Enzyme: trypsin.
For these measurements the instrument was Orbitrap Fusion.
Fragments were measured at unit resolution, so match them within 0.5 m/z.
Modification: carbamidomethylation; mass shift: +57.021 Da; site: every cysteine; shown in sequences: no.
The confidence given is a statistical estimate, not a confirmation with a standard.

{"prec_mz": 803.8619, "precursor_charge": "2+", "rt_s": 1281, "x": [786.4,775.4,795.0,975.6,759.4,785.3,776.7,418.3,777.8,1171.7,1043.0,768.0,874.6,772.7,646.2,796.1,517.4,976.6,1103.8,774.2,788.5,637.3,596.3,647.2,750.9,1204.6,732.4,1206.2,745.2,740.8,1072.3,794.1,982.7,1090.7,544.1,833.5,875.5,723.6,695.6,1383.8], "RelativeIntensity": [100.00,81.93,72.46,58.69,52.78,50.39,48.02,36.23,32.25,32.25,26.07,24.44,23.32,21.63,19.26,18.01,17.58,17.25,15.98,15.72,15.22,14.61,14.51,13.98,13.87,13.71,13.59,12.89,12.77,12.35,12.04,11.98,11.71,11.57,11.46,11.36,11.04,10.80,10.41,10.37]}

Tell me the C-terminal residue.
Arginine, written R.

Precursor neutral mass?
It comes to 1605.709 Da, via (m/z − 1.00728) × 2.

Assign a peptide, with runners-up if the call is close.
EDASTQTVEEVNER
Confidence: secure

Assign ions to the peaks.
  418.3 y_3
  517.4 y_4
  775.4 y_6
  874.6 y_7
  975.6 y_8
  1204.6 y_10
  1090.7 b_10
  1171.7 b_11-H2O
  795.0 p-H2O 2+
  875.5 y_7 iso1
  976.6 y_8 iso1

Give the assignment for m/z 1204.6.
Peak at m/z 1204.6, assigned y_10: the last 10 residues (TQTVEEVNER), charge 1+.

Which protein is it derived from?
ABC transporter ATP-binding protein (PTZ04_13815, A0ABT5UQV4), residues 250 to 263; it is shared, with other genes numbering 2.

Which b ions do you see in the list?
b10.

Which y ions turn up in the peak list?
y3, y4, y6, y7, y8 and y10.